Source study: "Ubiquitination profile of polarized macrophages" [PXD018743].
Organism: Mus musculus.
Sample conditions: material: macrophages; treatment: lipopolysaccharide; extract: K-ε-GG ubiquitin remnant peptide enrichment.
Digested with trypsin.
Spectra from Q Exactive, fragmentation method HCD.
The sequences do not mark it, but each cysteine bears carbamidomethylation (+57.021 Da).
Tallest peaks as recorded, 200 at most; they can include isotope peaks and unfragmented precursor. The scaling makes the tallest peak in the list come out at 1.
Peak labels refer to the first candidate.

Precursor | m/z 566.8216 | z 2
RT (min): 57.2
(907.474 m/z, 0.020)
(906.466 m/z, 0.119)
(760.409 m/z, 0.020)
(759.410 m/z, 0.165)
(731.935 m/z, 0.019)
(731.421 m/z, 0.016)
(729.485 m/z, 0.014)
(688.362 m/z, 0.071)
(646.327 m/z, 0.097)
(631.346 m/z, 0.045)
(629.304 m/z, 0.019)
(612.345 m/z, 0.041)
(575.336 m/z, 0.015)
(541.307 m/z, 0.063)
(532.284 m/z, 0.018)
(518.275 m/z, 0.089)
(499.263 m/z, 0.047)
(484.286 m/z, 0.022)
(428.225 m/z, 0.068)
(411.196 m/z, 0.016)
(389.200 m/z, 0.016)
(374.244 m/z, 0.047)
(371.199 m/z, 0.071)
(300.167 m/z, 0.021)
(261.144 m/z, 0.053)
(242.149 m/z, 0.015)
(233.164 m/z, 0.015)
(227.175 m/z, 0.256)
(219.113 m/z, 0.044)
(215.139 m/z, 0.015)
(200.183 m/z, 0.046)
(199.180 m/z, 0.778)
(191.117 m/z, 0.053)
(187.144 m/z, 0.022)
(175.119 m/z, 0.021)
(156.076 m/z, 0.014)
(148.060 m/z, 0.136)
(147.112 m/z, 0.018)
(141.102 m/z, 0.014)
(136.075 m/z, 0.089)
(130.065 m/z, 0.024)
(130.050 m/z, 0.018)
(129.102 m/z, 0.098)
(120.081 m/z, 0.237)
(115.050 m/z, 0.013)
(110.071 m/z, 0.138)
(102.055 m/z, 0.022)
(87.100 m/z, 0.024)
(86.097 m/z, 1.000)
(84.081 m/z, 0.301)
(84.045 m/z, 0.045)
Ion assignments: 148.06 (y(1)); 261.14 (y(2)); 389.20 (y(3)); 631.35 (y(4)); 688.36 (y(5)); 906.47 (y(7)); 227.18 (b(2)); 374.24 (b(3)); 130.05 (y(1)-18); 199.18 (a(2)); 191.12 (int. FA-28); 219.11 (int. FA); 242.15 (int. QL); 300.17 (int. GK[+114.0429]); 428.23 (int. GK[+114.0429]Q); 484.29 (int. K[+114.0429]QL); 499.26 (int. AGK[+114.0429]Q); 518.28 (int. FAGK[+114.0429]); 541.31 (int. GK[+114.0429]QL); 84.05 (Imm-E-18); 86.10 (Imm-L/I); 102.06 (Imm-E); 120.08 (Imm-F); 87.10 (Imm-L/I 13C); 200.18 (a(2) 13C); 907.47 (y(7) 13C)
Peptide matches:
1. LIFAGK[+114.0429]QLE, secure, 99%
Modifications: a diglycine remnant of ubiquitin on K6; Calculated mass: 1131.6288 Da; Error: -0.1 ppm; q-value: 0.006; Peptide ends: one end was not made by the enzyme